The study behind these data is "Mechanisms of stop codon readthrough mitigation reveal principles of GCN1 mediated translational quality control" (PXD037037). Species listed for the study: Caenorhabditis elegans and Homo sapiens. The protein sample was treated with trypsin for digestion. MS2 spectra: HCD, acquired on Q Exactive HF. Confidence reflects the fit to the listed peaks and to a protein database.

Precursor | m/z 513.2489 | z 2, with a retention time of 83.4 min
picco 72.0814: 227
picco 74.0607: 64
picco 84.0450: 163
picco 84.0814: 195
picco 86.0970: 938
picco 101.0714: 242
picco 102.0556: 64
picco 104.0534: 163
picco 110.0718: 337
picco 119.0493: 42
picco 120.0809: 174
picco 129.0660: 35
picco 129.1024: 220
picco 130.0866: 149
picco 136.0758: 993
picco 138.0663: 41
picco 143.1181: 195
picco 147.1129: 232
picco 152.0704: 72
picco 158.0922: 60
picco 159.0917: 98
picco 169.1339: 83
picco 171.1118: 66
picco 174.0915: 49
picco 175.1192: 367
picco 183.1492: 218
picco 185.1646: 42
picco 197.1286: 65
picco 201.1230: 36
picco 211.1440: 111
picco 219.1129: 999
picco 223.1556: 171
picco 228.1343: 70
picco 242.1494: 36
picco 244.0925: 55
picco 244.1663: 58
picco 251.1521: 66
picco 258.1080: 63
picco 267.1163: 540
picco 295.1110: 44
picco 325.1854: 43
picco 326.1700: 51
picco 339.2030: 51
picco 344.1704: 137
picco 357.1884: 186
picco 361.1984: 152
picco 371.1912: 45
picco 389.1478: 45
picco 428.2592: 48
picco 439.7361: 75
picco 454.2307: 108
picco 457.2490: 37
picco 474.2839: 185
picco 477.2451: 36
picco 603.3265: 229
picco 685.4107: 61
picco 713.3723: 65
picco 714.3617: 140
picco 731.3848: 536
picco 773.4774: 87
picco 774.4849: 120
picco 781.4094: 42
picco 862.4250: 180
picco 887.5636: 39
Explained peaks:
| m/z | ion |
|---|---|
| 175.1192 | y(1) |
| 361.1984 | y(2) |
| 474.2839 | y(3) |
| 603.3265 | y(4) |
| 731.3848 | y(5) |
| 862.4250 | y(6) |
| 295.1110 | b(2) |
| 158.0922 | y(1)-NH3 |
| 344.1704 | y(2)-NH3 |
| 713.3723 | y(5)-H2O |
| 714.3617 | y(5)-NH3 |
| 357.1884 | y(5)-H2O^2 |
| 267.1163 | a(2) |
| 258.1080 | internal QE |
| 371.1912 | internal QEI |
| 389.1478 | internal MQE |
| 84.0450 | immonium E-H2O |
| 86.0970 | immonium L/I |
| 101.0714 | immonium Q |
| 102.0556 | immonium E |
| 104.0534 | immonium M |
| 136.0758 | immonium Y |
| 159.0917 | immonium W |
Interpretation: YMQEIWR (high, 99%)
Mods: none; Chemical formula: C47H68N12O12S; Theoretical neutral mass: 1024.4800 Da; Error: +3.1 ppm; Matched intensity: 53%; Bond coverage: 6 of 6; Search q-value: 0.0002; Protein match: Large ribosomal subunit protein eL15 (rpl-15, P91374); Precursor neutral mass: 1024.483 Da